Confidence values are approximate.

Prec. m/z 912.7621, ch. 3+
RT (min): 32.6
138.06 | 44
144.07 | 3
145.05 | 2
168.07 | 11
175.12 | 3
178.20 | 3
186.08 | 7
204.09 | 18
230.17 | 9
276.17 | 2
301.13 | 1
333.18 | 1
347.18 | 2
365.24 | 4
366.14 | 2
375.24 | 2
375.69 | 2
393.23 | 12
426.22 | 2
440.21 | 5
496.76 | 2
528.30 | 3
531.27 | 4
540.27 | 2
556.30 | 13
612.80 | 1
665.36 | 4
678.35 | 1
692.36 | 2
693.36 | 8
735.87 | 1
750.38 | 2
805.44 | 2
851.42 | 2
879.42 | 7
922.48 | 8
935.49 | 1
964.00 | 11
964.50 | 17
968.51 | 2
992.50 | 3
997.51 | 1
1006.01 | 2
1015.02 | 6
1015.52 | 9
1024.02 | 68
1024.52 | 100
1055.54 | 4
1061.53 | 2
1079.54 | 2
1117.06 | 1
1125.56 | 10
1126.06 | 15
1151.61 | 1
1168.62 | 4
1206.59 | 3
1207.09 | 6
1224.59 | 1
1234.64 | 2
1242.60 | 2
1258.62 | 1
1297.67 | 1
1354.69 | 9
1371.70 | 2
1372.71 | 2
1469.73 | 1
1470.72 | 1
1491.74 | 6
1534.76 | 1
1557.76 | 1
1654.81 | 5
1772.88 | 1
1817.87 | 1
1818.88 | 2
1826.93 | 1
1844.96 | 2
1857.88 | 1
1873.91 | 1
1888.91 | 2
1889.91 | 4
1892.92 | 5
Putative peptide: [TMT6plex]-YYHGELSYLN[Glycan:HexNAc2Hex3]VTR
Assignment confidence: fairly confident
Also possible: none
Elemental formula: C116[13C]4H183N22[15N]O49
Bond coverage: 12 of 12
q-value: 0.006
Explained peaks: 175.12 is y1 +R | 276.17 is y2 +T | 375.24 is y3 +V | 1151.61 is y10 | 393.23 is b1 +[TMT6plex]-Y | 556.30 is b2 +Y | 693.36 is b3 +H | 347.18 is b3++ | 750.38 is b4 +G | 375.69 is b4++ | 879.42 is b5 +E | 440.21 is b5++ | 992.50 is b6 +L | 496.76 is b6++ | 1079.54 is b7 +S | 540.27 is b7++ | 1242.60 is b8 +Y | 678.35 is b9++ +L | 1469.73 is b10 +N | 1061.53 is b7-H2O | 531.27 is b7-H2O++ | 1224.59 is b8-H2O | 612.80 is b8-H2O++ | 365.24 is a1 | 528.30 is a2 | 665.36 is a3 | 851.42 is a5 | 138.06 is HexNAc fragment oxonium | 144.07 is HexNAc fragment oxonium | 168.07 is HexNAc-2H2O oxonium | 186.08 is HexNAc-H2O oxonium | 204.09 is HexNAc oxonium | 366.14 is HexHexNAc oxonium | 922.48 is Y0++ | 1024.02 is Y1++ | 1125.56 is Y2++ | 1206.59 is Y3++ | 301.13 is int YH | 230.17 is cleaved tag | 1024.52 is Y1++ 13C | 1126.06 is Y2++ 13C | 1207.09 is Y3++ 13C | 1470.72 is b10 13C

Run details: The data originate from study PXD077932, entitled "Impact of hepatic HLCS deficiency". The sample originates from Mus musculus. Recorded for this sample: run type: fraction series; material: liver; genotype: Hlcs floxed; time: 24 h fasted; tmt mix: eGFP-injected control and iCre-injected Hlcs liver knockout; fraction: 1. Protein digestion was performed with trypsin. Acquisition details: instrument Orbitrap Fusion Lumos, fragmentation HCD.